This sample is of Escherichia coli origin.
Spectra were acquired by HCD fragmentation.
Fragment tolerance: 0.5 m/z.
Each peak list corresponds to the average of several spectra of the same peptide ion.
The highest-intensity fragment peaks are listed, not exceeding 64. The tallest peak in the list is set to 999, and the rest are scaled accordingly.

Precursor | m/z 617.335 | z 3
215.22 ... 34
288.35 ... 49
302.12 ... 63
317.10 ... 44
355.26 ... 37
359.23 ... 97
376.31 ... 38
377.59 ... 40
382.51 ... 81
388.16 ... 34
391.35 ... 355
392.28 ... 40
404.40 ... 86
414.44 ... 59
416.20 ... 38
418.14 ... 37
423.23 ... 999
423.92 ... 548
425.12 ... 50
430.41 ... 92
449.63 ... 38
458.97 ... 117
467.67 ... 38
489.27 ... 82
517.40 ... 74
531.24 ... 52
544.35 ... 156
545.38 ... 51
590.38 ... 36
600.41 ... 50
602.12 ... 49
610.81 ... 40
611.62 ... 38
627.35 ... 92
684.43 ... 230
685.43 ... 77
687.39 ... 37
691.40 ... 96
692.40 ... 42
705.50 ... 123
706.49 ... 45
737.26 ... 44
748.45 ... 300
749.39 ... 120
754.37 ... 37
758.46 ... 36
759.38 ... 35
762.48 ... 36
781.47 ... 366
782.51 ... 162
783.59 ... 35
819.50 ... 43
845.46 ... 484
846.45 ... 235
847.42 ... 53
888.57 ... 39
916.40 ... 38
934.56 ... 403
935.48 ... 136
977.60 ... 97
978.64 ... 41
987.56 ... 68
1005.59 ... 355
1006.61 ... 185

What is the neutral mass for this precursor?
That works out to 1848.983 Da: (m/z − 1.00728) × 3.

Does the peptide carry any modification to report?
Yes, the peptide has a heavy SILAC label on L5 and oxidation on M14.

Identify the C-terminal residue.
It is arginine (R).

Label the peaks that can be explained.
y2 +IR	288.35
y3 +A	359.23
y4 +A	430.41
y5 +N	544.35
y6 +M(ox)	691.40
y7 +G	748.45
y8 +P	845.46
y8++	423.23
y9 +A	916.40
b5	517.40
b7 +TS	705.50
b8 +G	762.48
b9 +G	819.50
b10 +D	934.56
b11 +A	1005.59
b6-H2O	600.41
b11-H2O	987.56
a11	977.60
y9++ or b10-H2O++	458.97
y5 isotope	545.38
y6 isotope	692.40
b7 isotope	706.49
y7 isotope	749.39
y8 isotope	846.45
b10 isotope	935.48
b11 isotope	1006.61

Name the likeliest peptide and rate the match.
KIGVL(+6)TSGGDAPGM(ox)NAAIR
Reliability: 0.99

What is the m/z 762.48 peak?
Assignment for m/z 762.48: b8, i.e. the first 8 residues (KIGVLTSG), charge 1+.

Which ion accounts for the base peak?
Identity of m/z 423.23: y8++ - the last 8 residues (PGMNAAIR), charge 2+.

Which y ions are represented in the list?
y2, y3, y4, y5, y6, y7, y8 and y9.